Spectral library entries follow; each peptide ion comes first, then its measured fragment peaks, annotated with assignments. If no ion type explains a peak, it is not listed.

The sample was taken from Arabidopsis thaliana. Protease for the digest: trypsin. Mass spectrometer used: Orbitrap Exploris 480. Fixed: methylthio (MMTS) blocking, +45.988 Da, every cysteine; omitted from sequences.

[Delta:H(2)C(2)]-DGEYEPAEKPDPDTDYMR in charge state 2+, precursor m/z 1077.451
2153.890  100 "prec"
1534.683  89 "y13"
897.376  85 "y7"
1109.456  68 "y9"
328.114  41 "b3"
685.296  19 "y5"
1237.551  18 "y10"
426.234  18 "internal PAEK"
1257.527  18 "b11"
491.180  18 "b4"
469.223  15 "y3"
298.140  14 "internal EPA"
2012.855  14 "y17"
620.217  12 "b5"
293.113  7 "internal EY"
136.076  7 "imm. Y"
1645.713  7 "y14-H2O"
1366.593  6 "y11"
638.313  6 "internal PAEKPD"
240.136  6 "internal EK-H2O"
300.121  5 "a3"
199.071  5 "b2"
463.181  5 "a4"
1437.634  5 "y12"
1516.668  5 "y13-H2O"
175.119  4 "y1"
1663.720  4 "y14"
169.097  3 "internal PA"
1469.598  3 "b13"
310.103  3 "b3-H2O"
258.145  2 "internal EK"
602.210  2 "b5-H2O"
390.165  2 "internal YEP"
1685.683  2 "b15"
Estimated probability: 85%

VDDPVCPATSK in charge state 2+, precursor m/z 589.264
129.102  100 "y1-H2O"
652.282  99 "y6"
848.399  96 "y8"
503.284  74 "y5"
147.113  42 "y1"
215.103  35 "b2"
963.437  32 "y9"
335.195  17 "y3"
Estimated probability: 99%

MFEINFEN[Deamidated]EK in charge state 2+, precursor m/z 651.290
251.121  100 "a2"
1023.463  60 "y8"
781.337  44 "y6"
894.420  41 "y7"
104.053  35 "imm. M"
279.116  34 "b2"
1170.533  27 "y9"
120.081  24 "imm. F"
408.159  23 "b3"
391.183  22 "y3"
667.295  15 "y5"
1005.461  14 "y8-H2O"
147.113  13 "y1"
520.224  11 "y4"
258.144  10 "y2-H2O"
504.243  5 "internal FEIN"
Estimated probability: 99%